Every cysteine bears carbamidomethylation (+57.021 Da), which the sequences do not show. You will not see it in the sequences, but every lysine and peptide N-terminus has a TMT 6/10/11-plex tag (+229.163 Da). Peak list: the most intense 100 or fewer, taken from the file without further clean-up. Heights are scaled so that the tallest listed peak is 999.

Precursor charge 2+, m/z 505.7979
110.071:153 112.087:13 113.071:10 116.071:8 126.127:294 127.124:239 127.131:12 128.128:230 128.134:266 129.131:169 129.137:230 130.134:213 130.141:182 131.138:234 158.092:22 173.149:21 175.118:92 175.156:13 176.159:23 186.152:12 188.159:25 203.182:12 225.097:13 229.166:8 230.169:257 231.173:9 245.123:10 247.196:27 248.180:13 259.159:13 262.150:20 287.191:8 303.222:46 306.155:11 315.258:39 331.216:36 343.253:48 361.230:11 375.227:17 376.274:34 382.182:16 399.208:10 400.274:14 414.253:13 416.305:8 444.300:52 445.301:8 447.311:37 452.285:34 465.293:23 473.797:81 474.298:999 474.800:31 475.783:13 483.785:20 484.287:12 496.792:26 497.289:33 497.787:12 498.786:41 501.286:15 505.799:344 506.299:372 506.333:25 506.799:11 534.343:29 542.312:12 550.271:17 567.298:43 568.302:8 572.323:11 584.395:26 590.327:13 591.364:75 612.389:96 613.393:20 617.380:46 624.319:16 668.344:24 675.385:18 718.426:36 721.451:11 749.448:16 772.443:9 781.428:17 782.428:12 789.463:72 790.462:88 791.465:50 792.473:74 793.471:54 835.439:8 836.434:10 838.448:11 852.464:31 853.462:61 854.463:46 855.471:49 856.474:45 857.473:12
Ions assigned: imm. H at 110.071, imm. R-NH3 at 112.087, tag reporter at 126.127, tag reporter at 127.124, tag reporter at 127.131, tag reporter at 128.128, tag reporter at 128.134, tag reporter at 129.131, tag reporter at 129.137, tag reporter at 130.134, tag reporter at 130.141, tag reporter at 131.138, y_1-NH3 at 158.092, y_1 at 175.118, intact tag at 230.169, intact tag isotope at 231.173, y_2-NH3 at 245.123, y_2 at 262.150, int(PAH) at 306.155, a_1 at 315.258, b_1 at 343.253, b_5(2+) at 375.227, y_3-NH3 at 382.182, y_3 at 399.208, a_2 at 416.305, b_2 at 444.300, b_2 isotope at 445.301, precursor-H2O(2+) at 496.792, precursor-NH3(2+) at 497.289, precursor-NH3(2+) isotope at 497.787, precursor(2+) at 505.799, precursor(2+) isotope at 506.299, precursor(2+) 2nd isotope at 506.799, y_5-NH3 at 550.271, y_5 at 567.298, y_5 isotope at 568.302, a_4 at 584.395, b_4 at 612.389, b_4 isotope at 613.393, y_6 at 668.344, a_5 at 721.451, b_5 at 749.448
Interpretation: LTPAHSR
Estimated probability: 0.99
Molecular formula: C41[13C]4H76N13[15N]O12
Error: -5.9 ppm
Explained intensity: 60%
Protein match: Formin-like protein 1 (Fmnl1, Q9JL26)
Organism: Mus musculus
Neutral mass: 1009.581 Da

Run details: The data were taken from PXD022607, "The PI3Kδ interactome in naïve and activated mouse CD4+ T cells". Biological source: Mus musculus. Recorded for this sample: material: CD4+ T cell blasts; extract: streptavidin affinity purification; mixed: p110δ-AviTag vs control pull-down, unstimulated vs TCR-stimulated. Proteins were subjected to digestion with trypsin. MS instrument: Q Exactive Plus | fragmentation: HCD.